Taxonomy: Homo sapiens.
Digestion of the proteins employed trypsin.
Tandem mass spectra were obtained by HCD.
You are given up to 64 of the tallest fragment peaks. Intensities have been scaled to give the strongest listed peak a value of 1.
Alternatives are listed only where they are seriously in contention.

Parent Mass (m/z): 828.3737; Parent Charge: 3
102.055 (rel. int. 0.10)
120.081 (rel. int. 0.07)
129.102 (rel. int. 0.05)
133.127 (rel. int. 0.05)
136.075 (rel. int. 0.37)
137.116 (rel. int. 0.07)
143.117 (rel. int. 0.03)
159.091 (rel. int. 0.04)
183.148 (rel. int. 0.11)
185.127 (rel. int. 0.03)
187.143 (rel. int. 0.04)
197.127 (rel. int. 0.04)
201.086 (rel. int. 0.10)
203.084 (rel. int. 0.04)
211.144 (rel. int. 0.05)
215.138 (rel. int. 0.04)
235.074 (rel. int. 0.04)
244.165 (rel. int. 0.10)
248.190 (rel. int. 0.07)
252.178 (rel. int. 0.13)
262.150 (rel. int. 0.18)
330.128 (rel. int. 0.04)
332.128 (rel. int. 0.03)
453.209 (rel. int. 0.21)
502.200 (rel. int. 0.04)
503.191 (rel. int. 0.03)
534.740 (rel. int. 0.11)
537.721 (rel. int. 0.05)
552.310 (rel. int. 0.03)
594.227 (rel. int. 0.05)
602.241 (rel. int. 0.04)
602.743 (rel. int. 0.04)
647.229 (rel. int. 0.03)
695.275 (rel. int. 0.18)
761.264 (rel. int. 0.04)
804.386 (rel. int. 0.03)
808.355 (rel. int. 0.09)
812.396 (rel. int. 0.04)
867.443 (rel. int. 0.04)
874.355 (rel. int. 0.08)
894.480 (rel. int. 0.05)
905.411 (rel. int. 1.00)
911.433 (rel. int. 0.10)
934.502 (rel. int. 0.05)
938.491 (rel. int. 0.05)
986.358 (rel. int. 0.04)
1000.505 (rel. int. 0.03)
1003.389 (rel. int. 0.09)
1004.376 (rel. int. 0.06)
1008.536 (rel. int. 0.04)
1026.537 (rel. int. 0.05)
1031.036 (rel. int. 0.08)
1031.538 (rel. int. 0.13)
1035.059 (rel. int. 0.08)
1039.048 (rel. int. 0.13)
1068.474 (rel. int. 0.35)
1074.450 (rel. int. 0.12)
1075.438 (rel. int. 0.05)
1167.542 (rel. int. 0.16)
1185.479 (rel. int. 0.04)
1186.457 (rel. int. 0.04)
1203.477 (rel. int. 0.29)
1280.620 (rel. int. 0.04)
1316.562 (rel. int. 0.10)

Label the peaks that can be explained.
y2 +SR at 262.150, y5 +C(cam)GD at 594.227, y6 +T at 695.275, y7 +I at 808.355, y8 +P at 905.411, y8^2 at 453.209, y9 +Y at 1068.474, y9^2 at 534.740, y10 +V at 1167.542, y11 +I at 1280.620, b2 +MA at 203.084, b3 +E at 332.128, b6 +EGE at 647.229, b8 +NL at 874.355, b11 +EAE at 1203.477, b12 +I at 1316.562, b11-NH3 at 1186.457, PI-CO internal at 183.148, IT-CO internal at 187.143, IT-H2O internal at 197.127, AE internal at 201.086, PI internal at 211.144, IT internal at 215.138, AEE internal at 330.128, E immonium at 102.055, Y immonium at 136.075

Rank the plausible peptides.
MAEEGENLEAEIVYPITC(cam)GDSR - 99%

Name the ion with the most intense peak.
Peak at m/z 905.411, assigned y8: the last 8 residues (PITCGDSR), charge 1+.

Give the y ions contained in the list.
y2, y5, y6, y7, y8, y9, y10 and y11.

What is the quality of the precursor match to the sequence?
Error 0.0 ppm vs. calculated m/z 828.3737.

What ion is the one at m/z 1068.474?
What appears at m/z 1068.474 is y9, namely the last 9 residues (YPITCGDSR), charge 1+.